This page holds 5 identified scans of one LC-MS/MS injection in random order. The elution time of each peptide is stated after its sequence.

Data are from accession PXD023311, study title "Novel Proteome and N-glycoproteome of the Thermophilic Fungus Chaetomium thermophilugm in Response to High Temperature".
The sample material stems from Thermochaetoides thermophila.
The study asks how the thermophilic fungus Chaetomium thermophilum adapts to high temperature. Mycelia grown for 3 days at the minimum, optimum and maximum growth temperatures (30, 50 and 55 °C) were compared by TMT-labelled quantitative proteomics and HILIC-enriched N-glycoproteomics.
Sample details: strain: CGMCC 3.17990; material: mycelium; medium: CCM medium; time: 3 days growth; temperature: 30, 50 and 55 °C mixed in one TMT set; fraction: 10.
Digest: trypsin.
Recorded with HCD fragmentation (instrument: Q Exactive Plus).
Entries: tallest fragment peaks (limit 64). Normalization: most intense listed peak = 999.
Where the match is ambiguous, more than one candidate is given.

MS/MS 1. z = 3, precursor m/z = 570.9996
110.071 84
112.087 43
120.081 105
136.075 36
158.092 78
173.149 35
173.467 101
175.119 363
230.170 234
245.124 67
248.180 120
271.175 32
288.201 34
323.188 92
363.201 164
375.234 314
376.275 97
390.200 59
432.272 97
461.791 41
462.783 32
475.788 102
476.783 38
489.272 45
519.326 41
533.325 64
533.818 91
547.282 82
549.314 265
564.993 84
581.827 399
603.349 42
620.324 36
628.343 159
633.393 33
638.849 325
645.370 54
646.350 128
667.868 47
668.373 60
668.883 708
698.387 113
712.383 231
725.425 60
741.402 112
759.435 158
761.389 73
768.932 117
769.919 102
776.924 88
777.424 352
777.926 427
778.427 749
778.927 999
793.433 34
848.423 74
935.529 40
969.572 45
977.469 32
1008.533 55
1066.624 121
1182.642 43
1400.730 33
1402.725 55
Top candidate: [+229.1629]-C[+57.0215]VRPPIIVGDISR - secure, 99%
Ion assignments: {"b10++": 668.88, "y1": 175.12, "y3": 375.23, "cleaved tag": 230.17, "b4-NH3++": 363.20, "b3-NH3": 628.34, "y7": 759.44, "y6": 646.35, "y10": 1066.62, "b3++": 323.19, "y10++": 533.82, "precursor-H2O+++": 564.99, "y5": 547.28, "y1-NH3": 158.09, "y2-NH3": 245.12, "b7++": 533.33, "b11++": 725.43, "b1": 390.20, "b3": 645.37, "b2": 489.27, "y9": 969.57, "imm. R-NH3": 112.09, "y11-NH3++": 603.35, "b6-NH3": 935.53, "b6++": 476.78}
RT: 20.2 min

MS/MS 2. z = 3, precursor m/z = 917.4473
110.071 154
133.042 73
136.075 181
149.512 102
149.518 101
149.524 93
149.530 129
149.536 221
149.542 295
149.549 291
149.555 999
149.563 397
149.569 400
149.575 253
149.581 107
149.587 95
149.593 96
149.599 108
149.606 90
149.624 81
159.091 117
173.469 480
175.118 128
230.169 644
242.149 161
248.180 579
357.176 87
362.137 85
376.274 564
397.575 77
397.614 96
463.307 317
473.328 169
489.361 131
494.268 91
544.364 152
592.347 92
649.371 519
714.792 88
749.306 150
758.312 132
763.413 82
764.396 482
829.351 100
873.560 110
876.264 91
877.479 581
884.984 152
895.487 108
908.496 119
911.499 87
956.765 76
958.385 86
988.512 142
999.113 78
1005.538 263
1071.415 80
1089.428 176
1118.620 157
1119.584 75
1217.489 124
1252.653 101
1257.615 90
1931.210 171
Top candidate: EGNDLYHEMQQTSVIQLDGESK[+229.1629] - probable, 90%
Ion assignments: {"cleaved tag": 230.17, "y6": 877.48, "y1": 376.27, "y4": 649.37, "y5": 764.40, "y2": 463.31, "y7": 1005.54, "imm. Y": 136.08, "b9": 1089.43, "y8": 1118.62, "imm. H": 110.07, "y7-NH3": 988.51, "b13-H2O++": 758.31, "b10": 1217.49, "b7": 829.35, "y3": 592.35, "y7-H2O++": 494.27, "b12-H2O++": 714.79, "int. QLD": 357.18, "b8": 958.39, "b9-H2O": 1071.42}
RT: 24.9 min

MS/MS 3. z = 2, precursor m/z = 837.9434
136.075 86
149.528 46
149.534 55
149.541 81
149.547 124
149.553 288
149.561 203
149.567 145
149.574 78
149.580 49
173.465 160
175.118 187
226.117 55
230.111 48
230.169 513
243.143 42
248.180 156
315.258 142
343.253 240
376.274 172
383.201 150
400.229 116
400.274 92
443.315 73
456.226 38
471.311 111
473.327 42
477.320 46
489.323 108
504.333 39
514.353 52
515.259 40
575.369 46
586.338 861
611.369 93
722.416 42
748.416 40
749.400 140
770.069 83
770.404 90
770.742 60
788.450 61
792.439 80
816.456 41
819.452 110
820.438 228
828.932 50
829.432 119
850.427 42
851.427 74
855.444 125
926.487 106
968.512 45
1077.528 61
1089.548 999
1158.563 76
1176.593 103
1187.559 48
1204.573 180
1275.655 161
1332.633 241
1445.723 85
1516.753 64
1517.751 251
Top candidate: [+229.1629]-LGAN[+0.9840]YAPC[+57.0215]VVPQR - secure, 99%
Ion assignments: {"y9": 1089.55, "b4": 586.34, "cleaved tag": 230.17, "y12": 1332.63, "b1": 343.25, "b6": 820.44, "y1": 175.12, "y10": 1204.57, "b10": 1275.66, "y3-NH3": 383.20, "a1": 315.26, "b5": 749.40, "y7": 855.44, "precursor-NH3++": 829.43, "y3": 400.23, "b3": 471.31, "y8": 926.49, "b9": 1176.59, "b2": 400.27, "imm. Y": 136.08, "a6": 792.44, "a3": 443.32, "b8": 1077.53, "int. PQ": 226.12, "precursor-H2O++": 828.93, "int. PC[+57.0215]VV": 456.23}
RT: 20.7 min

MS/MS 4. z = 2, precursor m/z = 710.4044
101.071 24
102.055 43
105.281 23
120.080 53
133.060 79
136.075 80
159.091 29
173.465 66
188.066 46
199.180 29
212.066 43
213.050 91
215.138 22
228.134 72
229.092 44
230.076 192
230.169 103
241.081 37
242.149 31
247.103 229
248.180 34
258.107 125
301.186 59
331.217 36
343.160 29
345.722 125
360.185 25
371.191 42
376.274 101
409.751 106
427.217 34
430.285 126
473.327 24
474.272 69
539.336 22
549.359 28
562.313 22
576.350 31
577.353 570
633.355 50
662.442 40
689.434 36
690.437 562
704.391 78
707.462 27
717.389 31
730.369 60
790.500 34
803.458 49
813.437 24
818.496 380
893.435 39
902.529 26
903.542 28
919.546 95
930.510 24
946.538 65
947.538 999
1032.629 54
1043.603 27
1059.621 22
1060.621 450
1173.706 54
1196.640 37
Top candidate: [+229.1629]-TVFIQELINN - secure, 99%
Ion assignments: {"b6": 947.54, "b3": 577.35, "b4": 690.44, "b7": 1060.62, "b5": 818.50, "y2": 247.10, "y2-NH3": 230.08, "b2": 430.29, "int. QE": 258.11, "cleaved tag": 230.17, "a6": 919.55, "y1": 133.06, "int. IN": 228.13, "y6": 730.37, "a7": 1032.63, "b8": 1173.71, "imm. F": 120.08, "y2-H2O": 229.09, "imm. E": 102.06, "int. IQE": 371.19, "a4": 662.44, "b1": 331.22, "a5": 790.50, "int. IQ": 242.15, "y3-NH3": 343.16, "a3": 549.36, "b7-NH3": 1043.60, "y3": 360.19, "imm. Q": 101.07, "b6-NH3": 930.51}
RT: 34.1 min

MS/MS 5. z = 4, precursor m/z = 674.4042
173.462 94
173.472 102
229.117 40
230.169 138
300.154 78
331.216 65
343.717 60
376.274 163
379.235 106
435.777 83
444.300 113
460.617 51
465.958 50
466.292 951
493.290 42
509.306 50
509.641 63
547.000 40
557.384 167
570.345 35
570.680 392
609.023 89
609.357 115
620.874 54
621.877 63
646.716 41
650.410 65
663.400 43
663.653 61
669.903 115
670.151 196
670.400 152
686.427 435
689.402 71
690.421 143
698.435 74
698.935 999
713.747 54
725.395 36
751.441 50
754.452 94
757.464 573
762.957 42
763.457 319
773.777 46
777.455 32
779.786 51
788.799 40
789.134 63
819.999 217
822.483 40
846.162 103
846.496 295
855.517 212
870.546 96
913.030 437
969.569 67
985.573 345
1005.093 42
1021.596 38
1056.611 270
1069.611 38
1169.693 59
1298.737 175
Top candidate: [+229.1629]-TLLEAIDAIEPPK[+229.1629]RPTDK[+229.1629] - secure, 99%
Ion assignments: {"y8++": 698.94, "y8+++": 466.29, "b5": 757.46, "y12++": 913.03, "b4": 686.43, "y11+++": 570.68, "b7": 985.57, "y9++": 763.46, "b8": 1056.61, "y10++": 820.00, "y11++": 855.52, "precursor-NH3++++": 670.15, "b10": 1298.74, "b3": 557.38, "y1": 376.27, "y14+++": 670.40, "y8-NH3++": 690.42, "cleaved tag": 230.17, "y12+++ isotope": 609.36, "precursor-H2O++++": 669.90, "b2": 444.30, "b6": 870.55, "y9-H2O++": 754.45, "y12+++": 609.02, "int. AID": 300.15, "y4": 689.40, "y13++": 969.57, "b1": 331.22, "y7++": 650.41, "y17+++ isotope": 789.13, "y9+++ isotope": 509.64, "b9": 1169.69, "y9+++": 509.31, "b17+++": 773.78, "y14++": 1005.09, "y13+++": 646.72, "int. ID": 229.12, "y17+++": 788.80, "y10+++": 547.00, "y15++": 1069.61}
RT: 29.3 min